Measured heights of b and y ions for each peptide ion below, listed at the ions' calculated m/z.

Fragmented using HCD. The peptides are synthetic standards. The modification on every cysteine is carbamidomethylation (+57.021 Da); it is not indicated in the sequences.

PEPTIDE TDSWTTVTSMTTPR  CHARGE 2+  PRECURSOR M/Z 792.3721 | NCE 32
175.119 4 y1
217.082 26 b2
272.172 19 y2
304.114 22 b3
373.219 10 y3
474.267 11 y4
490.193 4 b4
591.241 3 b5
605.308 11 y5
692.340 28 y6
793.387 100 y7
892.456 37 y8
993.503 58 y9
1094.551 58 y10
1280.630 6 y11
1367.662 3 y12

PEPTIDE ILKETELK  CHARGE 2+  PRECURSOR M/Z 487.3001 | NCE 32
147.113 20 y1
227.175 18 b2
260.197 31 y2
355.270 1 b3
374.216 36 y6++
389.239 3 y3
430.758 38 y7++
484.313 5 b4
490.287 19 y4
585.361 1 b5
619.330 46 y5
714.403 11 b6
747.425 100 y6
827.487 2 b7
860.509 35 y7

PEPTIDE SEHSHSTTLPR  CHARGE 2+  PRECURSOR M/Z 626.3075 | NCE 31
175.119 7 y1
272.172 21 y2
354.141 41 b3
385.256 6 y3
406.225 7 y7++
441.173 25 b4
449.741 14 y8++
486.303 5 y4
518.270 100 y9++
578.232 7 b5
582.791 9 y10++
587.351 21 y5
665.264 7 b6
674.383 65 y6
811.442 74 y7
867.359 3 b8
898.474 95 y8
980.443 8 b9
1035.533 11 y9